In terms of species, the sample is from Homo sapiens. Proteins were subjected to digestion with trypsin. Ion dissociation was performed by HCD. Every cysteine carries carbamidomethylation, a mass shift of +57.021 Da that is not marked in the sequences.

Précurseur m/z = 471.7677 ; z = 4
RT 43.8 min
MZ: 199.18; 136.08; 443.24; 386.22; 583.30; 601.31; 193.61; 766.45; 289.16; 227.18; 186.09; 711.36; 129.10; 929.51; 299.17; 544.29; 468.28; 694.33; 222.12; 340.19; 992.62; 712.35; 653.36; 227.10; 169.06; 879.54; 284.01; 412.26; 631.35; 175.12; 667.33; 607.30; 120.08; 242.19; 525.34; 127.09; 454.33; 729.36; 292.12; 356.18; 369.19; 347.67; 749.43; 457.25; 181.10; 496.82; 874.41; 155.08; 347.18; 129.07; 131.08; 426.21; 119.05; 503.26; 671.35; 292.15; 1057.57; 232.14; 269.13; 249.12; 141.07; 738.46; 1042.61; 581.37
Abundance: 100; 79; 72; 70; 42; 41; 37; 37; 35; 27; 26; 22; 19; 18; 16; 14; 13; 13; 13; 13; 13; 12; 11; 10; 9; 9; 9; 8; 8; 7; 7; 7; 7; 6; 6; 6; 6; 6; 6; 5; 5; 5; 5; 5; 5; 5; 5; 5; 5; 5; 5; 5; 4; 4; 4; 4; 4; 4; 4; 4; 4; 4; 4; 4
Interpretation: LIGQIKPELYQGTGPGGR
Probability correct: 99%
Mods: none | Monoisotopic mass: 1883.0265 Da | Precursor mass error: +8.1 ppm | Explained intensity: 77% | Organism: Homo sapiens | Measured neutral mass: 1883.042 Da | Residues the ladder does not order: G3-Q4, K6-E8
Ions assigned:
127.09  GP-28 internal
136.08  immonium Y
155.08  GP internal
175.12  y1
186.09  GQ internal
193.61  y4^2
199.18  a2
222.12  y5^2
227.10  PE internal
227.18  b2
232.14  y2
242.19  IK internal
269.13  GPGG internal
289.16  y3
292.15  y7-18^2
299.17  IGQ internal
340.19  PEL internal
356.18  y8-18^2
369.19  y4-17
386.22  y4
412.26  b4
426.21  y5-17
443.24  y5
468.28  IKPE internal
496.82  b9^2
503.26  y10^2
525.34  b5
544.29  y6
583.30  y7-18
601.31  y7
607.30  y12-18^2
671.35  y13-18^2
711.36  y8-18
729.36  y8
874.41  y9-18
879.54  b8
992.62  b9